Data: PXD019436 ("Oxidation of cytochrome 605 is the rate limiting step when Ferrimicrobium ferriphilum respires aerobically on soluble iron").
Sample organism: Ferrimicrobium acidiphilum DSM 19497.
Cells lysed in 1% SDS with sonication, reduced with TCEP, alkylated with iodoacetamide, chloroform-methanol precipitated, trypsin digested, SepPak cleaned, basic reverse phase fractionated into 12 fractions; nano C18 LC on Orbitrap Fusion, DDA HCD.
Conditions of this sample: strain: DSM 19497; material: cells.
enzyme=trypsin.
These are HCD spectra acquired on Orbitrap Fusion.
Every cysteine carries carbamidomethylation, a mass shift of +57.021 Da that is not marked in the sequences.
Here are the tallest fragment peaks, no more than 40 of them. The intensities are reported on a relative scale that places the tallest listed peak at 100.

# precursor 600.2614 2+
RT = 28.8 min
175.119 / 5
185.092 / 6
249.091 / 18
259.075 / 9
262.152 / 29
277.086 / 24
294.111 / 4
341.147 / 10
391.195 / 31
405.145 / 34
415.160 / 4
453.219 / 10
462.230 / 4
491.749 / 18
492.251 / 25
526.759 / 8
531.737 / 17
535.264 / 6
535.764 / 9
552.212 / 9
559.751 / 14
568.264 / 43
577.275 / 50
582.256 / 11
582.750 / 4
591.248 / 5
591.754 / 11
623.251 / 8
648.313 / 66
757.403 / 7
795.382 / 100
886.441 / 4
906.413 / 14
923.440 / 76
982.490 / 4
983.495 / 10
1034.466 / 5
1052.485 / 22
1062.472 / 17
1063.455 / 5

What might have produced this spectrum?
M[+15.9949]EQFAWESR, probability 0.99

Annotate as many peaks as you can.
y1+ at 175.119, a2+ at 249.091, b2-H2O+ at 259.075, y2+ at 262.152, b2+ at 277.086, b3-CH4SO+ at 341.147, y3+ at 391.195, b3+ at 405.145, y7-H2O++ at 453.219, b4+ at 552.212, precursor-CH4SO++ at 568.264, y4+ at 577.275, precursor-NH3++ at 591.754, b5+ at 623.251, y5+ at 648.313, y6+ at 795.382, y7-NH3+ at 906.413, y7+ at 923.440, y8-H2O+ at 1034.466, y8+ at 1052.485

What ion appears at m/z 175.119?
m/z 175.119 = y1+; the last residue (R), charge 1+.